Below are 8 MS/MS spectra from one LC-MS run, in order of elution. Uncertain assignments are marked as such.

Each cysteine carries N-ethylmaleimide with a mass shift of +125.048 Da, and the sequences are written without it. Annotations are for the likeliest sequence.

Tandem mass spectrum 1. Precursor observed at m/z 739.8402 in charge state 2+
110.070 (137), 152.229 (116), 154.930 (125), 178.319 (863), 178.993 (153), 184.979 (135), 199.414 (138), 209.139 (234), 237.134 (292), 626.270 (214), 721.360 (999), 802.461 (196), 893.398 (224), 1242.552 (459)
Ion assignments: 893.398 = y9, 1242.552 = y12, 237.134 = b2, 209.139 = a2, 110.070 = immonium H
Interpretation: HVYSVADESTEGGK (60%)

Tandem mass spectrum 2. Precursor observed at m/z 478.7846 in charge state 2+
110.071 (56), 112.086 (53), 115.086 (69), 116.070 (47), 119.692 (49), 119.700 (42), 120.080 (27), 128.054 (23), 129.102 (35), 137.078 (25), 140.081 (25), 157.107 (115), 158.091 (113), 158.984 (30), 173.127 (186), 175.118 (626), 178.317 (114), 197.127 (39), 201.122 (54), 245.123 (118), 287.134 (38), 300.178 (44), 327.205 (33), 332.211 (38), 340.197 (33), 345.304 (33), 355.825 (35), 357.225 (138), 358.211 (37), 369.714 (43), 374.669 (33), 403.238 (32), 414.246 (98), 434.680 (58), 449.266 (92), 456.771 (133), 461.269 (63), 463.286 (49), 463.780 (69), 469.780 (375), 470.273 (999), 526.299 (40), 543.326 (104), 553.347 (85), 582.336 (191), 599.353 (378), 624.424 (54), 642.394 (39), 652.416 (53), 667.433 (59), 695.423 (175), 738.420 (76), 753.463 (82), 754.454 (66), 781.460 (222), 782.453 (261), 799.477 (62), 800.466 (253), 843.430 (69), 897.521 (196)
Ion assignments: 175.118 = y1, 543.326 = y5, 642.394 = y6, 800.466 = y8, 414.246 = b4, 582.336 = b6, 695.423 = b7, 782.453 = b8, 157.107 = y1-18, 158.091 = y1-17, 245.123 = y2-17, 357.225 = y3-18, 358.211 = y3-17, 526.299 = y5-17, 754.454 = a8, 469.780 = parent-18^2+, 470.273 = parent-17^2+, 173.127 = int TV-28, 197.127 = int VP, 201.122 = int TV, 112.086 = immonium R-17
Interpretation: RGTVPALSR (95%)
Calculated mass: 955.5563 Da
Share of listed intensity explained: 60%
Cleavages seen: 6 of 8

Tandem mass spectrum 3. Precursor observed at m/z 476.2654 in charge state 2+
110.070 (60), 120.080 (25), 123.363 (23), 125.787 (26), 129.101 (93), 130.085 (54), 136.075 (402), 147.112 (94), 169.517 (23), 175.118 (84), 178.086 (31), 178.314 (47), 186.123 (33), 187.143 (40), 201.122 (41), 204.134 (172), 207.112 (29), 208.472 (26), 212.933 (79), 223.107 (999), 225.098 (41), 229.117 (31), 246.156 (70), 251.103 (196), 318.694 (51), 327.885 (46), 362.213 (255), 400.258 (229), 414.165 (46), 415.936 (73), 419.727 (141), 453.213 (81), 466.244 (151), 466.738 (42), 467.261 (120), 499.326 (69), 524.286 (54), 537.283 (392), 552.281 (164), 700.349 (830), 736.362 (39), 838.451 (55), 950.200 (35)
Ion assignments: 147.112 = y1, 204.134 = y2, 400.258 = y4, 499.326 = y5, 318.694 = y6^2+, 362.213 = y7^2+, 838.451 = y8, 419.727 = y8^2+, 229.117 = b2, 453.213 = b4, 552.281 = b5, 130.085 = y1-17, 186.123 = y2-18, 201.122 = a2, 524.286 = a5, 467.261 = parent-18^2+, 110.070 = immonium H
Interpretation: LDSHVPVGK (98%)
Calculated mass: 950.5185 Da
Share of listed intensity explained: 30%
Cleavages seen: 7 of 8
Likely co-fragmented peptide: SYYAYQR [z=2] - 175.118 = y1, 251.103 = b2, 414.165 = b3, 466.244 = y3, 537.283 = y4, 700.349 = y5

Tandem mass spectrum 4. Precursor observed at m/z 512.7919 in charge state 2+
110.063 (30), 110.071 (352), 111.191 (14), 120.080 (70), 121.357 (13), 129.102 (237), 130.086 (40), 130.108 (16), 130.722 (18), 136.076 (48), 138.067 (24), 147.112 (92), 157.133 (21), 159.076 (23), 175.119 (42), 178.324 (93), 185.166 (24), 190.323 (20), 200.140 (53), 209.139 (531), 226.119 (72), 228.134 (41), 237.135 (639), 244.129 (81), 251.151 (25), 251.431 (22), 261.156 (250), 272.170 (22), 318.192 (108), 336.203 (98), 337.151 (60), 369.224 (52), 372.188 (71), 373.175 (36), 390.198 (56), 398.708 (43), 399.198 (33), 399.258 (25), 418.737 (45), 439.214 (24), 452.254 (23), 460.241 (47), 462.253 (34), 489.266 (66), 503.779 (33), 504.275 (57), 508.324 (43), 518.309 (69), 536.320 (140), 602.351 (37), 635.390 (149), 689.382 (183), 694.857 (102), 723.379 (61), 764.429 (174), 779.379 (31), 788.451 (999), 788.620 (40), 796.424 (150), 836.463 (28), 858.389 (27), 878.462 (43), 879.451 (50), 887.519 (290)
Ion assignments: 147.112 = y1, 261.156 = y2, 390.198 = y3, 489.266 = y4, 536.320 = b6, 635.390 = b7, 764.429 = b8, 129.102 = y1-18, 130.086 = y1-17, 244.129 = y2-17, 372.188 = y3-18, 373.175 = y3-17, 518.309 = b6-18, 508.324 = a6, 504.275 = parent-17^2+
Interpretation: PPKGGVVENK (45%); or HVVQALTEK (10%)

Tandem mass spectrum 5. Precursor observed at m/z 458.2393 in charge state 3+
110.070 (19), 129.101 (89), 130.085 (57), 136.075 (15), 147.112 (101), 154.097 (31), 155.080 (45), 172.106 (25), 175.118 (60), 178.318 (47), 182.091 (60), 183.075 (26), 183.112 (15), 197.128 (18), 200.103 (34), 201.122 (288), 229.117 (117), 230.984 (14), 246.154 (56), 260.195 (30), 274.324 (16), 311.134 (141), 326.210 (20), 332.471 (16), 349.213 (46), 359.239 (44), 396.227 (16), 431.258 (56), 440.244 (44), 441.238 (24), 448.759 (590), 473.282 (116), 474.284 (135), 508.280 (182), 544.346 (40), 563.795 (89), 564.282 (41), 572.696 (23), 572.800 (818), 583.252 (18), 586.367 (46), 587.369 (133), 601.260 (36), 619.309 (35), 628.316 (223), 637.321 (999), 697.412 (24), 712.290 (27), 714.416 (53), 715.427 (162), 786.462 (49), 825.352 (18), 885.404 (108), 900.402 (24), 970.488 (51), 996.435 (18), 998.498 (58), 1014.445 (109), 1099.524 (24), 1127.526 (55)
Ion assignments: 147.112 = y1, 260.195 = y2, 431.258 = y4, 544.346 = y5, 508.280 = y9^2+, 572.800 = y10^2+, 637.321 = y11^2+, 229.117 = b2, 129.101 = y1-18, 130.085 = y1-17, 563.795 = y10-18^2+, 564.282 = y10-17^2+, 628.316 = y11-18^2+, 201.122 = a2
Interpretation: VEEGREELGNLK (98%)
Calculated mass: 1371.6994 Da
Share of listed intensity explained: 53%
Cleavages seen: 7 of 11

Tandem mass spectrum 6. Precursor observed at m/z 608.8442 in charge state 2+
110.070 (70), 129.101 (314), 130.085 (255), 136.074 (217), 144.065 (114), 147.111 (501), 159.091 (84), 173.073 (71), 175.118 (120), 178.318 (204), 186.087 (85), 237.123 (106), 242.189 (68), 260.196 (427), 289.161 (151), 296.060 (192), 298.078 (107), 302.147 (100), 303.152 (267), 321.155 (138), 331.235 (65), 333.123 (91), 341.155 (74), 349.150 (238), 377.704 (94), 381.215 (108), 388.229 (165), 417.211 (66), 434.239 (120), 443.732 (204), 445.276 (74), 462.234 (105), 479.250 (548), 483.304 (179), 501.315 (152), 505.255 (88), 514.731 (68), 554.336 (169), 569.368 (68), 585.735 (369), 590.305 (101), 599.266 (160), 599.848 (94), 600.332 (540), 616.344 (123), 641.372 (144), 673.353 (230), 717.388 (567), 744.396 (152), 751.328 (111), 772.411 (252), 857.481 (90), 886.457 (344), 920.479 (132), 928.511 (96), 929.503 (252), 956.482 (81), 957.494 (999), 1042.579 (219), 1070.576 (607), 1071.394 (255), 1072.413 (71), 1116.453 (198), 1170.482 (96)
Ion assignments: 147.111 = y1, 260.196 = y2, 331.235 = y3, 445.276 = y4, 483.304 = b4, 554.336 = b5, 641.372 = b6, 772.411 = b7, 886.457 = b8, 443.732 = b8^2+, 957.494 = b9, 479.250 = b9^2+, 1070.576 = b10, 129.101 = y1-18, 130.085 = y1-17, 929.503 = y9-17, 1042.579 = y10-18, 377.704 = b7-18^2+, 600.332 = parent-17^2+, 186.087 = int NA, 333.123 = int SMN
Interpretation: RNLVASMNALK (98%)
Calculated mass: 1215.6758 Da
Share of listed intensity explained: 51%
Cleavages seen: 7 of 10

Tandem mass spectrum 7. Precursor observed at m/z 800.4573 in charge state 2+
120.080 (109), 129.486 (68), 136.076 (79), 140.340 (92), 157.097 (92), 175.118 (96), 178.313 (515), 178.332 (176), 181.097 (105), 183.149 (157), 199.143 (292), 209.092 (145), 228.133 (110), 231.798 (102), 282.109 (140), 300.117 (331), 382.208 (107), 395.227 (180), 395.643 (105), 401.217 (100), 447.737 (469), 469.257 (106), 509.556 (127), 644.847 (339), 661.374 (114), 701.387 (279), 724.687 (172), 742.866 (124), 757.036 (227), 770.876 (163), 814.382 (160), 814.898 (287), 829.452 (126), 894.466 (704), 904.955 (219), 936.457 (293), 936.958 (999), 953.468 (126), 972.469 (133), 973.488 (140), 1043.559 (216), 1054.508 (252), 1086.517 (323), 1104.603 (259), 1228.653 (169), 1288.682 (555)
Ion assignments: 175.118 = y1, 401.217 = y3, 894.466 = y8, 447.737 = y8^2+, 1104.603 = y10, 1288.682 = y12, 644.847 = y12^2+, 701.387 = y13^2+, 199.143 = b2, 395.227 = int LPSP
Interpretation: VVLPSPIPPEGIPER (90%)
Calculated mass: 1598.9032 Da
Share of listed intensity explained: 32%
Cleavages seen: 6 of 14

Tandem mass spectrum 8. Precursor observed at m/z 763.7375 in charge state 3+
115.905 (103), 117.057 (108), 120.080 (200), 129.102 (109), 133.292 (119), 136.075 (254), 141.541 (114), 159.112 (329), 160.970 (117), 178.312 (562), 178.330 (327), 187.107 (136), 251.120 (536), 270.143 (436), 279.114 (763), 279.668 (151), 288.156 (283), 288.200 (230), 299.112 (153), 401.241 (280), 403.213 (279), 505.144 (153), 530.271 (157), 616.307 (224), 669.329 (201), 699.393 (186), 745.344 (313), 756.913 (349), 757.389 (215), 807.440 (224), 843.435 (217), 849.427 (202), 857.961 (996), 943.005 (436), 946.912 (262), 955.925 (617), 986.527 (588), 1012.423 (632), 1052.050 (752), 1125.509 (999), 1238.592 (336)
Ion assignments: none made
Interpretation: no peptide assigned

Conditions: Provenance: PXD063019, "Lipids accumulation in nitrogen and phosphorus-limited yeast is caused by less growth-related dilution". Species in the dataset: Yarrowia lipolytica and Rhodotorula toruloides. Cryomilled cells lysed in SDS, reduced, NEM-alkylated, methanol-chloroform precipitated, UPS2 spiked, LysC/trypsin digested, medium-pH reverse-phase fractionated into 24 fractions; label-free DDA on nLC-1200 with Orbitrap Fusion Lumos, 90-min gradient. The sample: strain: IFO0880; material: cells; method: label-free data-dependent acquisition, Orbitrap Fusion Lumos. Proteins were subjected to digestion with trypsin. The technique used to fragment the peptides was HCD.